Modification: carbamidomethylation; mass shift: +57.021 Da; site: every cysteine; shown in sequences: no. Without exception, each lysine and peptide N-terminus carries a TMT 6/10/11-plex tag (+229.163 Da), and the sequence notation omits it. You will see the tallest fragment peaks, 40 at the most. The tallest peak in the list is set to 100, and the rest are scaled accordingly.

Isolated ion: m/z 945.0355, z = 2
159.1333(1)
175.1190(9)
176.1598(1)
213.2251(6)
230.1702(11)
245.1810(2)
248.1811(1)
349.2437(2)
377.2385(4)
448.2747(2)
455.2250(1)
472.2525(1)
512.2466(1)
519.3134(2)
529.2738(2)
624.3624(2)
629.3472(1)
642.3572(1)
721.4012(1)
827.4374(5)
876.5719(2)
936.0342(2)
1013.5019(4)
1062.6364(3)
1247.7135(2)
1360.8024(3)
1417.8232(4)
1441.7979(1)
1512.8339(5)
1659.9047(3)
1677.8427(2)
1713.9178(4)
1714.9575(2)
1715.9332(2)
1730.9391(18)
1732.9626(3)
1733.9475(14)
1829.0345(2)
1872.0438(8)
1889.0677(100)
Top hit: FAAKGEGQLGPAER (very high, 99%)
Explained intensity: 72%
Peak assignments: 1889.0677 is precursor, 230.1702 is intact tag, 175.1190 is y1, 827.4374 is y8, 1512.8339 is y13, 1013.5019 is y10, 1417.8232 is b10, 377.2385 is b1, 1360.8024 is b9, 1062.6364 is b6, 624.3624 is b8++, 529.2738 is y5, 448.2747 is b2, 1714.9575 is b13, 349.2437 is a1, 876.5719 is b4, 936.0342 is precursor-H2O++, 519.3134 is b3, 1247.7135 is b8, 512.2466 is y5-NH3, 455.2250 is y4-NH3, 472.2525 is y4, 1441.7979 is y12, 642.3572 is y6, 721.4012 is y12++

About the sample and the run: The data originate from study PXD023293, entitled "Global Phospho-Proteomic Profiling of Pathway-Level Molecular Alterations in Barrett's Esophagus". Species of origin: Homo sapiens. Experimental condition: material: esophageal biopsy; multiplexed: Barrett's esophagus, paired adjacent normal and non-Barrett's control biopsies. enzyme=trypsin. Tandem mass spectra were obtained on Q Exactive HF-X. Fragment peaks have been charge-reduced to 1+ wherever their charge could be determined.